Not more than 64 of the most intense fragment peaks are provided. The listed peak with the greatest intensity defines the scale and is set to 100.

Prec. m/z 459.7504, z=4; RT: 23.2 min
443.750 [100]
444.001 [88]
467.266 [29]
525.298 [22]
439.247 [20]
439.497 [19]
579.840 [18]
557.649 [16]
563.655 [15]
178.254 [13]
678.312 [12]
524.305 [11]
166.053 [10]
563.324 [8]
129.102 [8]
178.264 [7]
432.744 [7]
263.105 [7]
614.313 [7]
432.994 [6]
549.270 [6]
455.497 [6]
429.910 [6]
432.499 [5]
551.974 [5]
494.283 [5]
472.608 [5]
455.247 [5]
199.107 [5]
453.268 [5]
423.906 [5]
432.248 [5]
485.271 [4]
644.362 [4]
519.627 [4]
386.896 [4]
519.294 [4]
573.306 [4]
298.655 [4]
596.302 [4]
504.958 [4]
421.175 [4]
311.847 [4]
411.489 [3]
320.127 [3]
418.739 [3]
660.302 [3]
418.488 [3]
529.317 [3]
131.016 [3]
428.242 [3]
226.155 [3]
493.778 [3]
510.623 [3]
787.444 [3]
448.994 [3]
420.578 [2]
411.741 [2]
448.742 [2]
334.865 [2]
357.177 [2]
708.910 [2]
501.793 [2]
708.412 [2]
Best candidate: TGYRVRVTPKEKTGPM[+15.9949]
Posterior probability: 90%
Competing matches: -
Modifications: oxidation on M16; Formula: C79H134N24O24S; Theoretical neutral mass: 1834.9724 Da; Precursor error: +0.1 ppm; Bond coverage: 7 of 15; Source protein: Fibronectin (FN1, P02751); Order not fixed by the main ion series: T1-T8, P9-K10
Peak assignments: y1 at 166.05 | y2-CH4SO at 199.11 | y2 at 263.11 | b8³⁺ at 311.85 | y3 at 320.13 | y4-CH4SO at 357.18 | b10³⁺ at 386.90 | y4 at 421.18 | b11³⁺ at 429.91 | parent-CH4SO⁴⁺ at 443.75 | parent-CH4SO⁴⁺ isotope at 444.00 | parent-H2O⁴⁺ at 455.25 | parent-NH3⁴⁺ at 455.50 | b8²⁺ at 467.27 | b12³⁺ at 472.61 | y5-CH4SO at 485.27 | b14³⁺ at 525.30 | y5 at 549.27 | b15³⁺ at 557.65 | b10²⁺ at 579.84 | y6-CH4SO at 614.31 | b11²⁺ at 644.36 | y6-H2O at 660.30 | y6 at 678.31 | b12²⁺ at 708.41 | b12²⁺ isotope at 708.91 | b14²⁺ at 787.44

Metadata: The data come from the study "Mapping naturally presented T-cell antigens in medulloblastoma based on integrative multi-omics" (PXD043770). The sample derives from Homo sapiens. Experimental condition: material: brain tumor tissue; clinical group: medulloblastoma; extract: HLA class II immunoprecipitation (Tü39 and L243). Take into account that no protease digestion was applied to these peptides. The mass spectrometer used was Orbitrap Fusion Lumos, with HCD as the fragmentation method.